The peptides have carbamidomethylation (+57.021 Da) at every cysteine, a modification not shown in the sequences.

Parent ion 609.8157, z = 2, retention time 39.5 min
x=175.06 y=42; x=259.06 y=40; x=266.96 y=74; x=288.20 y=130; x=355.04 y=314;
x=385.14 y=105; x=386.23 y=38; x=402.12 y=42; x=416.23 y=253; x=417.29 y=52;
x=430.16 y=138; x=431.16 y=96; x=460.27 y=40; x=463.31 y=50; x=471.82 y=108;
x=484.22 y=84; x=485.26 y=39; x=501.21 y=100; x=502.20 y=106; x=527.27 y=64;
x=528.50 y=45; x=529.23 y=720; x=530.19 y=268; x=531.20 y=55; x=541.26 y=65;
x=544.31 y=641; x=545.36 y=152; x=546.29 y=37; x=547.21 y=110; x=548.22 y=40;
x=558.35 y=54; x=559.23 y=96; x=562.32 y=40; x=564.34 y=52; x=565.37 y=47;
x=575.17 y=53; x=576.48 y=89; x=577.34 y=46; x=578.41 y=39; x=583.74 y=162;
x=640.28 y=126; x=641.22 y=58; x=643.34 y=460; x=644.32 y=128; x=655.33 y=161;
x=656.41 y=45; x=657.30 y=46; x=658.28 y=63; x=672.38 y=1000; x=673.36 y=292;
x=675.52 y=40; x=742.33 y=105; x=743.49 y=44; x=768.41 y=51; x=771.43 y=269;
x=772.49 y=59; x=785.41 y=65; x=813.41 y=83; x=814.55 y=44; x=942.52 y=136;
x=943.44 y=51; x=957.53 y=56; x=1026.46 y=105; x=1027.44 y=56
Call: EFGNVQQQLR, probability 99%
Modifications: none
Molecular formula: C52H83N17O17
Calculated monoisotopic mass: 1217.6153 Da
Error: +1.3 ppm
Intensity explained: 58%
Bond coverage: 7 of 9
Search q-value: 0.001
Protein's organism: Trypanosoma cruzi
Stretches of unproven order: E1-F2, G3-N4
Ions assigned:
y1+ 175.06
b2-H2O+ 259.06
y2+ 288.20
y3+ 416.23
y3+ isotope 417.29
b4-H2O+ 430.16
y8++ 471.82
y4-NH3+ 527.27
b5-H2O+ 529.23
y4+ 544.31
y4+ isotope 545.36
b5+ 547.21
b5+ isotope 548.22
y5-NH3+ 655.33
y5-NH3+ isotope 656.41
b6-H2O+ 657.30
b6-NH3+ 658.28
y5+ 672.38
y5+ isotope 673.36
y6+ 771.43
y6+ isotope 772.49
b7-H2O+ 785.41
y8+ 942.52
y8+ isotope 943.44
b9-H2O+ 1026.46

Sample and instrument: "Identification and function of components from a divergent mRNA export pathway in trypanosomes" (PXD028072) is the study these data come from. The sample was prepared from Trypanosoma cruzi Dm28c. The study looks for protein interactors of the mRNA export factors TcSub2 and TceIF4AIII in Trypanosoma cruzi, to find new parts of the trypanosome mRNA maturation and export machinery. Each bait purification is paired with a wild-type control purification. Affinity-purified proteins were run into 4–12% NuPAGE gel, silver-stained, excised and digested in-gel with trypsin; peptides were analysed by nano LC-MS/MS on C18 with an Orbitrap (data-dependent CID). Conditions of this sample: strain: Dm28c; genotype: wild type. The sample was digested using trypsin. The peptides were measured on LTQ Orbitrap XL ETD. Low-resolution MS/MS; allow 0.5 m/z on fragment masses.